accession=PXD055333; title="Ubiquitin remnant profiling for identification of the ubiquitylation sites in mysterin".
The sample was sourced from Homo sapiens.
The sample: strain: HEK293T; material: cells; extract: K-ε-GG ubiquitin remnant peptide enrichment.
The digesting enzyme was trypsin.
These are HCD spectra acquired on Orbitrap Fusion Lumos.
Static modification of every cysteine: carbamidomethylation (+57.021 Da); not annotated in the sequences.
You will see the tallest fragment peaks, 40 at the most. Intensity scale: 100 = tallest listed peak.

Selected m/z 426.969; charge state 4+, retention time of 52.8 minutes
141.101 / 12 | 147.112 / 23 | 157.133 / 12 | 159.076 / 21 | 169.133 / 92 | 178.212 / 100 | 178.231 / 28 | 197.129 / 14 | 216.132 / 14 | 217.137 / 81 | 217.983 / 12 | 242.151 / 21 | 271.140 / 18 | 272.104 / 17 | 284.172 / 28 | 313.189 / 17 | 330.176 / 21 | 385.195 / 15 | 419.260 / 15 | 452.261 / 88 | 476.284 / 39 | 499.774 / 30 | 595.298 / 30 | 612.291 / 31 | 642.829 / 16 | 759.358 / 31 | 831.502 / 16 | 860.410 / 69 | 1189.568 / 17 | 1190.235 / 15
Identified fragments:
m/z 147.11: y1 +K
m/z 284.17: y2 +H
m/z 452.26: y4 +PA
m/z 612.29: y5 +C
m/z 759.36: y6 +F
m/z 860.41: y7 +T
m/z 1189.57: y9 +SK(gg)
m/z 595.30: y9++
m/z 642.83: y10-H2O++
m/z 385.20: b4-H2O
m/z 217.14: a2
m/z 159.08: SA internal
m/z 330.18: SK(gg) internal
First choice: LMSAISK(gg)TFCPAHK
How sure: 99%
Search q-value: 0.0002
Observed mass: 1703.847 Da